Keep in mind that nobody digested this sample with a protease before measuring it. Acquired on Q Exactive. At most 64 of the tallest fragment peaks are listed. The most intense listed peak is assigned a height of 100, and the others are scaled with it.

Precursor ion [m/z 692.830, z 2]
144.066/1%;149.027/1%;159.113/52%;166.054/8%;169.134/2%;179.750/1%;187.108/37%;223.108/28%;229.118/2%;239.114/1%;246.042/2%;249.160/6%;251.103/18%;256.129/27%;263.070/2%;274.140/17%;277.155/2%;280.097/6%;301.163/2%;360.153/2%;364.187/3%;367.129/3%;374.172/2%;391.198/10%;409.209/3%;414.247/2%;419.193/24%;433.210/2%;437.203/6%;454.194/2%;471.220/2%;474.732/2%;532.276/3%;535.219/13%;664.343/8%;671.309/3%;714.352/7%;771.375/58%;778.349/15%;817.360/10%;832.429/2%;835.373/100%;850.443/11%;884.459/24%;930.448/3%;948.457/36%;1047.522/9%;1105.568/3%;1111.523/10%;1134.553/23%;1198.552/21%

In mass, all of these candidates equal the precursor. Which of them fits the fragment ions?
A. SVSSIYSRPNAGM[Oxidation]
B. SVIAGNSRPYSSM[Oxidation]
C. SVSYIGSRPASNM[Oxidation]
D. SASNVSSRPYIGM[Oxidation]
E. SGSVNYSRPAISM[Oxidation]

C

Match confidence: 99%
Matched peaks:
835.373  y8
771.375  y8-CH4SO
159.113  a2
187.108  b2
948.457  y9
223.108  internal-SY-CO
256.129  b3-H2O
884.459  y9-CH4SO
419.193  b4-H2O
1134.553  y11-CH4SO
1198.552  y11
251.103  internal-SY
274.140  b3
778.349  y7
535.219  y5
850.443  b8
1111.523  y10
817.360  y8-H2O
1047.522  y10-CH4SO
166.054  y1
714.352  y7-CH4SO
249.160  internal-YI-CO
437.203  b4
280.097  y2
930.448  y9-H2O
367.129  y3
532.276  b5-H2O
364.187  internal-SYI
1105.568  b11
409.209  a4
474.732  y9^2+
277.155  internal-YI
832.429  b8-H2O
301.163  internal-GSR
471.220  y5-CH4SO
414.247  internal-IGSR
263.070  y2-NH3